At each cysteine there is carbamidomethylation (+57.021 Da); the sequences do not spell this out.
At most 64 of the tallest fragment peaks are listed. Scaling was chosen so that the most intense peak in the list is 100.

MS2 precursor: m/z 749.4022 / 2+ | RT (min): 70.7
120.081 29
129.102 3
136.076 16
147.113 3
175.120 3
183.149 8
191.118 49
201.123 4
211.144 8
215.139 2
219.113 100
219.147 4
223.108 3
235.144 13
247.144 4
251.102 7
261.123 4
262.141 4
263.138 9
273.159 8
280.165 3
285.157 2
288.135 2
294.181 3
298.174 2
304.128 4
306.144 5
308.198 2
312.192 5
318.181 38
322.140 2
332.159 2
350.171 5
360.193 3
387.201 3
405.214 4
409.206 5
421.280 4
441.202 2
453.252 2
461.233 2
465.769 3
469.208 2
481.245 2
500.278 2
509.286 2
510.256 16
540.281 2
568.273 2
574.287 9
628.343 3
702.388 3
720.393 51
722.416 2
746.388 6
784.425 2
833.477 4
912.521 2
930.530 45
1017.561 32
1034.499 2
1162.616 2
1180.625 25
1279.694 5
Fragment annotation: y(1) = 147.11; y(2) = 262.14; y(3) = 409.21; y(4) = 510.26; y(6) = 720.39; y(7) = 833.48; y(8) = 930.53; y(8)(2+) = 465.77; y(9) = 1017.56; y(9)(2+) = 509.29; y(10) = 1180.63; y(11) = 1279.69; b(2) = 219.11; b(3) = 318.18; b(4) = 481.25; b(5) = 568.27; y(1)-H2O = 129.10; y(6)-H2O = 702.39; y(8)-H2O = 912.52; y(9)-H2O(2+) = 500.28; y(10)-H2O = 1162.62; a(2) = 191.12; a(4) = 453.25; a(5) = 540.28; int. PL-CO = 183.15; int. PL = 211.14; int. IT = 215.14; int. YS-CO = 223.11; int. VY-CO = 235.14; int. FV = 247.14; int. YS = 251.10; int. VY = 263.14; int. SPL-H2O = 280.17; int. PIT-H2O = 294.18; int. SPL = 298.17; int. PLP = 308.20; int. PIT = 312.19; int. VYS-H2O = 332.16; int. VYS = 350.17; int. PLPI = 421.28; int. PITFD = 574.29; F immonium = 120.08; Y immonium = 136.08
Best hit: AFVYSPLPITFDK
Confidence: confident, 99%
Molecular formula: C74H108N14O19
Calculated monoisotopic mass: 1496.7915 Da
Mass error: -1.1 ppm
Explained intensity: 89%
Cleavages seen: 10 of 12
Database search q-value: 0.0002
Species: Psylliodes chrysocephalus
Precursor neutral mass: 1496.790 Da

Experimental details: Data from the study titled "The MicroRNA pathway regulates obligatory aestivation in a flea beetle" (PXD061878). Material from Psylliodes chrysocephalus was analysed. Sample conditions: material: whole body, adult females (pool of 4). Digestion: trypsin. Data were collected with HCD fragmentation on Q Exactive.